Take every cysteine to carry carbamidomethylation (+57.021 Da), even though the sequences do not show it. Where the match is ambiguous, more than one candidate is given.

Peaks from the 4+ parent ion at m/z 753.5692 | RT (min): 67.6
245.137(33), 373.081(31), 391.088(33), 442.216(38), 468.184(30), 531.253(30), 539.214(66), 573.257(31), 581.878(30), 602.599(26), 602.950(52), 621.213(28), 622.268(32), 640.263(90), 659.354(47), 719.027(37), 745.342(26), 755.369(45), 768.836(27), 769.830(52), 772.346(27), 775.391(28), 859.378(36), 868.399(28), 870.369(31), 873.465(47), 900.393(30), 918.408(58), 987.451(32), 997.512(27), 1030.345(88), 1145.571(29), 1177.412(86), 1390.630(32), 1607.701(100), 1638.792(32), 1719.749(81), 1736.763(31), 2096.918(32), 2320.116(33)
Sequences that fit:
#1 HDGSAATCDDFVQAM[Oxidation]EDASNVDLSHFR | strong, 90%
PTMs: oxidation on M15 | Formula: C123H183N37O48S2 | Calculated mass: 3010.2458 Da | Precursor error: +0.6 ppm | Intensity explained: 46% | Bonds covered: 12 of 26 | Species: Escherichia coli
Ion assignments:
245.137(33) unknown, 373.081(31) unknown, 391.088(33) CDD internal, 442.216(38) y3-NH3, 468.184(30) b5, 531.253(30) unknown, 539.214(66) b6, 573.257(31) unknown, 581.878(30) unknown, 602.599(26) unknown, 602.950(52) unknown, 621.213(28) unknown, 622.268(32) unknown, 640.263(90) b7, 659.354(47) y5, 719.027(37) unknown, 745.342(26) unknown, 755.369(45) unknown, 768.836(27) y13^2, 769.830(52) unknown, 772.346(27) unknown, 775.391(28) unknown, 859.378(36) y15-H2O^2, 868.399(28) y15^2, 870.369(31) unknown, 873.465(47) y7, 900.393(30) unknown, 918.408(58) unknown, 987.451(32) unknown, 997.512(27) unknown, 1030.345(88) b10, 1145.571(29) y10, 1177.412(86) b11, 1390.630(32) unknown, 1607.701(100) y14, 1638.792(32) unknown, 1719.749(81) unknown, 1736.763(31) unknown, 2096.918(32) y18, 2320.116(33) unknown

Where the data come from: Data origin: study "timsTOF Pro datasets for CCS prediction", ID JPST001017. Biological source: Escherichia coli. Sample conditions: run type: fraction series; extract: tryptic digest, SCX StageTip fractionation; fraction: SCX fraction 1. Enzyme used for proteolysis: trypsin. Data were collected on timsTOF Pro.